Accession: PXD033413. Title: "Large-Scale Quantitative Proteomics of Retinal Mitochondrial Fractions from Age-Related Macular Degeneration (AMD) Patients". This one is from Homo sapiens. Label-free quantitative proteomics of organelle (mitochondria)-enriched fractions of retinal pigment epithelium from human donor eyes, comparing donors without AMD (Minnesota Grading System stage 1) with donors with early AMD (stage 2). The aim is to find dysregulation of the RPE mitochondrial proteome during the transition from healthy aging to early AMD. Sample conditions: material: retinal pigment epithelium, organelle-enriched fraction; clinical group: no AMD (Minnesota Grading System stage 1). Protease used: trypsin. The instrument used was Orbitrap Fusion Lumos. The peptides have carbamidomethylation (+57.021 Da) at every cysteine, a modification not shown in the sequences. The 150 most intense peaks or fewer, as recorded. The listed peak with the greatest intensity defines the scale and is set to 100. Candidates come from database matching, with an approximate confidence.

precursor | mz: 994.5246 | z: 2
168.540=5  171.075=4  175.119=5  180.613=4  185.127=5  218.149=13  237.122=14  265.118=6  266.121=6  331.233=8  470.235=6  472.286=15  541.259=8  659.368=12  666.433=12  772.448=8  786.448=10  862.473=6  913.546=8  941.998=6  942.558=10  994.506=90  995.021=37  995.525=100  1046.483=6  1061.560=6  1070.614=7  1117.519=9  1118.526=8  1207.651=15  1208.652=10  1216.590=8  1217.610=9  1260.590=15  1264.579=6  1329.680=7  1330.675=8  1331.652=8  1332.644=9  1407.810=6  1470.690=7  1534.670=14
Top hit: TYTSQSIHQAVIAEQLAK
ID confidence: 99%
Chemical formula: C87H142N24O29 | Monoisotopic mass: 1987.0375 Da | Bond coverage: 9 of 17 | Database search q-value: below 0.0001 | From protein: Conserved oligomeric Golgi complex subunit 5 (COG5, Q9UP83) | Location: 77-94 | Measured neutral mass: 1987.035 Da | Stretches of unproven order: T1-Y2, T3-Q5, S6-H8, A13-Q15, A17-K18
Peak annotations:
mz,ion
218.149,y2+
237.122,a2+
265.118,b2+
331.233,y3+
659.368,y6+
772.448,y7+
862.473,y16++
942.558,y9+
1046.483,b9+
1070.614,y10+
1117.519,b10+
1118.526,b10+ 13C
1216.590,b11+
1329.680,b12+
1330.675,b12+ 13C
1407.810,y13+